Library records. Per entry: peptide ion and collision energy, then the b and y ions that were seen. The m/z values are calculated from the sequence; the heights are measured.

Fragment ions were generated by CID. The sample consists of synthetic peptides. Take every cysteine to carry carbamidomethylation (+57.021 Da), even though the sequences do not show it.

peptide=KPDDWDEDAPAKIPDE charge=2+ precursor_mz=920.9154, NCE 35
263.087 [1] = y2 | 341.182 [4] = b3 | 360.140 [50] = y3 | 456.209 [9] = b4 | 473.224 [13] = y4
478.240 [1] = y9^2+ | 501.196 [1] = b8^2+ | 536.715 [1] = b9^2+ | 585.241 [2] = b10^2+ | 600.275 [1] = y11^2+
601.319 [5] = y5 | 620.759 [2] = b11^2+ | 642.288 [3] = b5 | 672.356 [1] = y6 | 684.807 [14] = b12^2+
693.315 [3] = y12^2+ | 741.349 [100] = b13^2+ | 750.828 [1] = y13^2+ | 757.315 [18] = b6 | 769.409 [19] = y7
789.875 [7] = b14^2+ | 808.342 [1] = y14^2+ | 840.446 [38] = y8 | 847.389 [78] = b15^2+ | 856.868 [9] = y15^2+
886.358 [6] = b7 | 955.473 [3] = y9 | 1001.385 [53] = b8 | 1072.422 [47] = b9 | 1084.516 [10] = y10
1169.475 [2] = b10 | 1199.543 [3] = y11 | 1240.512 [24] = b11 | 1368.607 [22] = b12 | 1385.622 [12] = y12
1481.691 [45] = b13 | 1500.649 [7] = y13 | 1578.743 [1] = b14 | 1615.676 [12] = y14 | 1712.729 [1] = y15

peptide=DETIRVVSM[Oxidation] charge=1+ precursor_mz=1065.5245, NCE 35
346.124 [1] = b3 | 352.154 [1] = y3 | 451.222 [1] = y4 | 459.209 [1] = b4 | 607.323 [2] = y5
615.310 [15] = b5 | 714.378 [7] = b6 | 720.407 [3] = y6 | 813.446 [8] = b7 | 821.455 [23] = y7
900.479 [28] = b8 | 950.498 [100] = y8

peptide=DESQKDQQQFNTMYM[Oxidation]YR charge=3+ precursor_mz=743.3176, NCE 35
243.112 [2] = y3^2+ | 245.077 [6] = b2 | 332.109 [1] = b3 | 338.182 [8] = y2 | 352.148 [1] = b6^2+
390.164 [1] = y5^2+ | 416.178 [3] = b7^2+ | 460.167 [4] = b4 | 480.207 [5] = b8^2+ | 485.218 [10] = y3
497.710 [3] = y7^2+ | 544.236 [12] = b9^2+ | 571.244 [9] = y8^2+ | 588.262 [3] = b5 | 617.770 [17] = b10^2+
635.273 [15] = y9^2+ | 648.281 [4] = y4 | 674.792 [5] = b11^2+ | 699.302 [16] = y10^2+ | 703.289 [7] = b6
725.316 [100] = b12^2+ | 763.332 [2] = y11^2+ | 779.321 [5] = y5 | 790.836 [5] = b13^2+ | 820.845 [3] = y12^2+
831.348 [6] = b7 | 872.368 [4] = b14^2+ | 880.369 [8] = y6 | 884.893 [8] = y13^2+ | 945.885 [5] = b15^2+
948.922 [4] = y14^2+ | 959.406 [4] = b8 | 992.438 [18] = y15^2+ | 994.412 [15] = y7 | 1056.959 [1] = y16^2+
1087.465 [5] = b9 | 1141.480 [8] = y8 | 1234.533 [4] = b10 | 1269.539 [2] = y9 | 1348.576 [1] = b11
1449.624 [1] = b12

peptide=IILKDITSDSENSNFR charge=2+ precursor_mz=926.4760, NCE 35
322.187 [2] = y2 | 340.259 [3] = b3 | 436.230 [3] = y3 | 468.354 [3] = b4 | 484.707 [1] = y8^2+
500.290 [1] = b9^2+ | 523.262 [6] = y4 | 528.223 [1] = y9^2+ | 543.806 [1] = b10^2+ | 578.747 [1] = y10^2+
583.381 [20] = b5 | 608.327 [1] = b11^2+ | 635.289 [1] = y11^2+ | 637.305 [17] = y5 | 665.348 [1] = b12^2+
696.465 [21] = b6 | 708.864 [1] = b13^2+ | 756.850 [46] = y13^2+ | 766.348 [8] = y6 | 797.513 [13] = b7
813.392 [49] = y14^2+ | 839.420 [1] = b15^2+ | 853.380 [64] = y7 | 869.934 [8] = y15^2+ | 884.545 [6] = b8
968.407 [26] = y8 | 999.572 [26] = b9 | 1055.439 [60] = y9 | 1086.604 [3] = b10 | 1156.487 [100] = y10
1215.647 [6] = b11 | 1269.571 [43] = y11 | 1329.690 [4] = b12 | 1384.598 [81] = y12 | 1416.722 [2] = b13
1512.693 [12] = y13 | 1530.765 [2] = b14 | 1625.777 [7] = y14 | 1677.833 [2] = b15

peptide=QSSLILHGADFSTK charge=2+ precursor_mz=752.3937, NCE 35
216.098 [1] = b2 | 248.160 [4] = y2 | 303.130 [1] = b3 | 335.193 [6] = y3 | 363.177 [1] = y7^2+
416.214 [3] = b4 | 418.735 [1] = b8^2+ | 431.706 [4] = y8^2+ | 454.253 [1] = b9^2+ | 482.261 [78] = y4
488.248 [6] = y9^2+ | 529.298 [7] = b5 | 544.790 [3] = y10^2+ | 585.301 [1] = b11^2+ | 597.288 [13] = y5
601.332 [4] = y11^2+ | 642.382 [5] = b6 | 644.848 [23] = y12^2+ | 668.325 [11] = y6 | 679.341 [4] = b13^2+
688.364 [8] = y13^2+ | 725.346 [89] = y7 | 779.441 [22] = b7 | 836.462 [19] = b8 | 862.405 [100] = y8
907.500 [5] = b9 | 975.489 [96] = y9 | 1022.527 [45] = b10 | 1088.573 [22] = y10 | 1169.595 [7] = b11
1201.658 [5] = y11 | 1256.627 [4] = b12 | 1288.690 [4] = y12 | 1357.675 [4] = b13 | 1375.722 [2] = y13

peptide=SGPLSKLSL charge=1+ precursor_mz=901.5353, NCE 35
332.218 [1] = y3 | 355.198 [4] = b4 | 442.230 [17] = b5 | 460.313 [9] = y4 | 547.345 [10] = y5
570.325 [21] = b6 | 660.429 [1] = y6 | 683.409 [100] = b7 | 757.482 [10] = y7 | 770.441 [74] = b8
814.503 [1] = y8

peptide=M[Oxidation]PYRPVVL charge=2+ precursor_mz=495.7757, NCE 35
231.170 [9] = y2 | 245.095 [5] = b2 | 282.634 [1] = b4^2+ | 292.200 [1] = y5^2+ | 330.239 [1] = y3
331.160 [1] = b5^2+ | 373.732 [1] = y6^2+ | 380.694 [23] = b6^2+ | 408.159 [4] = b3 | 422.258 [3] = y7^2+
427.292 [7] = y4 | 430.228 [100] = b7^2+ | 564.260 [9] = b4 | 583.393 [6] = y5 | 661.313 [1] = b5
746.456 [13] = y6 | 760.381 [22] = b6 | 843.509 [7] = y7 | 859.449 [16] = b7

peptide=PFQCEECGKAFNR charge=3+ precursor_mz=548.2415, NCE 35
175.119 [3] = y1 | 245.128 [19] = b2 | 254.137 [1] = y4^2+ | 289.162 [3] = y2 | 318.185 [1] = y5^2+
346.696 [4] = y6^2+ | 373.187 [15] = b3 | 426.711 [19] = y7^2+ | 436.230 [11] = y3 | 491.232 [14] = y8^2+
507.267 [26] = y4 | 533.218 [6] = b4 | 555.753 [3] = y9^2+ | 568.729 [1] = b9^2+ | 604.247 [3] = b10^2+
635.362 [1] = y5 | 635.769 [67] = y10^2+ | 662.260 [6] = b5 | 677.781 [1] = b11^2+ | 692.384 [36] = y6
699.798 [100] = y11^2+ | 734.803 [2] = b12^2+ | 773.332 [86] = y12^2+ | 791.303 [7] = b6 | 852.414 [3] = y7
951.333 [2] = b7 | 981.457 [1] = y8 | 1008.355 [1] = b8 | 1110.500 [2] = y9 | 1136.450 [1] = b9
1207.487 [1] = b10 | 1270.530 [1] = y10

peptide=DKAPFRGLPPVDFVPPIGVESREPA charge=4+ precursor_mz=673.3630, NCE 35
239.134 [1] = b6^3+ | 244.129 [1] = b2 | 258.142 [1] = b7^3+ | 280.145 [1] = y5^2+ | 280.147 [1] = b5^2+
315.166 [1] = b3 | 316.150 [1] = y3 | 328.187 [1] = b9^3+ | 344.667 [1] = y6^2+ | 358.198 [1] = b6^2+
360.538 [1] = b10^3+ | 386.709 [1] = b7^2+ | 394.201 [1] = y7^2+ | 412.219 [1] = b4 | 422.712 [3] = y8^2+
431.903 [1] = b12^3+ | 443.251 [1] = b8^2+ | 472.251 [4] = y4 | 479.254 [1] = y9^2+ | 480.926 [1] = b13^3+
513.949 [7] = b14^3+ | 527.780 [1] = y10^2+ | 540.303 [1] = b10^2+ | 546.300 [7] = b15^3+ | 559.283 [12] = y5
559.287 [12] = b5 | 576.306 [47] = y11^2+ | 578.651 [5] = b16^3+ | 589.838 [2] = b11^2+ | 616.345 [5] = b17^3+
625.841 [1] = y12^2+ | 635.352 [4] = b18^3+ | 647.351 [6] = b12^2+ | 688.326 [12] = y6 | 699.375 [1] = y13^2+
711.388 [16] = y20^3+ | 711.389 [16] = b20^3+ | 715.389 [1] = b6 | 720.885 [16] = b13^2+ | 740.400 [8] = b21^3+
756.888 [2] = y14^2+ | 760.411 [1] = y21^3+ | 770.420 [100] = b14^2+ | 787.394 [3] = y7 | 792.434 [12] = b22^3+
792.762 [12] = y22^3+ | 806.422 [1] = y15^2+ | 816.441 [1] = y23^3+ | 818.946 [1] = b15^2+ | 844.416 [7] = y8
854.949 [1] = y16^2+ | 859.139 [1] = y24^3+ | 867.472 [1] = b16^2+ | 867.799 [1] = b24^3+ | 885.494 [1] = b8
903.475 [1] = y17^2+ | 924.014 [13] = b17^2+ | 952.525 [22] = b18^2+ | 957.500 [1] = y9 | 982.547 [1] = b9
988.528 [1] = y19^2+ | 1002.059 [4] = b19^2+ | 1054.553 [2] = y10 | 1066.579 [1] = y20^2+ | 1066.581 [1] = b20^2+
1079.600 [1] = b10 | 1140.113 [1] = y21^2+ | 1151.605 [5] = y11 | 1178.668 [1] = b11 | 1188.147 [1] = b22^2+
1250.674 [1] = y12 | 1397.742 [1] = y13 | 1539.832 [1] = b14

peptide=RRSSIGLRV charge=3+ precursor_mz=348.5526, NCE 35
118.086 [5] = y1 | 157.108 [15] = b2^2+ | 194.139 [1] = y3^2+ | 200.624 [14] = b3^2+ | 222.650 [6] = y4^2+
244.140 [15] = b4^2+ | 274.187 [8] = y2 | 279.192 [5] = y5^2+ | 300.682 [12] = b5^2+ | 329.193 [100] = b6^2+
366.224 [2] = y7^2+ | 385.735 [32] = b7^2+ | 387.271 [11] = y3 | 400.242 [3] = b3 | 444.275 [92] = y8^2+
444.293 [92] = y4 | 463.786 [26] = b8^2+ | 487.274 [11] = b4 | 557.377 [9] = y5 | 600.358 [4] = b5
644.409 [9] = y6 | 657.379 [1] = b6 | 731.441 [4] = y7 | 770.463 [1] = b7

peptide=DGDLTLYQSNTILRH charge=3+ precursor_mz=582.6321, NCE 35
156.077 [1] = y1 | 173.056 [1] = b2 | 213.135 [1] = y3^2+ | 288.083 [15] = b3 | 312.178 [1] = y2
320.200 [1] = y5^2+ | 377.222 [1] = y6^2+ | 401.167 [6] = b4 | 420.738 [2] = y7^2+ | 425.262 [1] = y3
502.214 [5] = b5 | 538.346 [4] = y4 | 566.299 [22] = y9^2+ | 615.298 [2] = b6 | 622.841 [28] = y10^2+
639.394 [1] = y5 | 673.365 [100] = y11^2+ | 729.907 [46] = y12^2+ | 753.437 [1] = y6 | 778.362 [4] = b7
787.420 [27] = y13^2+ | 795.910 [1] = b14^2+ | 815.931 [2] = y14^2+ | 840.469 [1] = y7 | 906.420 [1] = b8
968.527 [1] = y8 | 993.452 [1] = b9 | 1107.495 [1] = b10 | 1131.591 [1] = y9 | 1208.543 [1] = b11
1345.722 [1] = y11 | 1434.711 [1] = b13

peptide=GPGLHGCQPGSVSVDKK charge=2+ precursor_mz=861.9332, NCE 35
275.208 [17] = y2 | 325.187 [3] = b4 | 390.235 [8] = y3 | 404.182 [1] = b8^2+ | 410.232 [1] = y8^2+
452.708 [1] = b9^2+ | 462.246 [25] = b5 | 481.219 [1] = b10^2+ | 489.303 [5] = y4 | 519.267 [6] = b6
524.735 [2] = b11^2+ | 574.269 [2] = b12^2+ | 576.335 [22] = y5 | 631.314 [5] = y12^2+ | 667.320 [4] = b14^2+
675.404 [8] = y6 | 679.298 [9] = b7 | 699.843 [50] = y13^2+ | 724.833 [18] = b15^2+ | 756.385 [14] = y14^2+
762.436 [7] = y7 | 784.896 [48] = y15^2+ | 788.880 [41] = b16^2+ | 807.357 [66] = b8 | 819.457 [7] = y8
833.422 [11] = y16^2+ | 904.409 [3] = b9 | 916.510 [69] = y9 | 961.431 [8] = b10 | 1044.568 [4] = y10
1048.463 [9] = b11 | 1147.531 [49] = b12 | 1204.599 [12] = y11 | 1234.563 [14] = b13 | 1261.620 [65] = y12
1333.632 [30] = b14 | 1398.679 [17] = y13 | 1448.659 [100] = b15 | 1511.763 [1] = y14 | 1568.785 [2] = y15
1576.754 [2] = b16

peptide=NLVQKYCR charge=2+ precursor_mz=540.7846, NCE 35
175.119 [4] = y1 | 228.134 [26] = b2 | 292.182 [1] = b5^2+ | 313.658 [2] = y4^2+ | 327.203 [35] = b3
335.150 [10] = y2 | 373.713 [1] = b6^2+ | 377.687 [3] = y5^2+ | 427.221 [60] = y6^2+ | 453.729 [2] = b7^2+
455.261 [4] = b4 | 483.763 [24] = y7^2+ | 498.213 [49] = y3 | 583.356 [2] = b5 | 626.308 [51] = y4
746.420 [5] = b6 | 754.366 [100] = y5 | 853.435 [58] = y6 | 906.450 [4] = b7 | 966.519 [1] = y7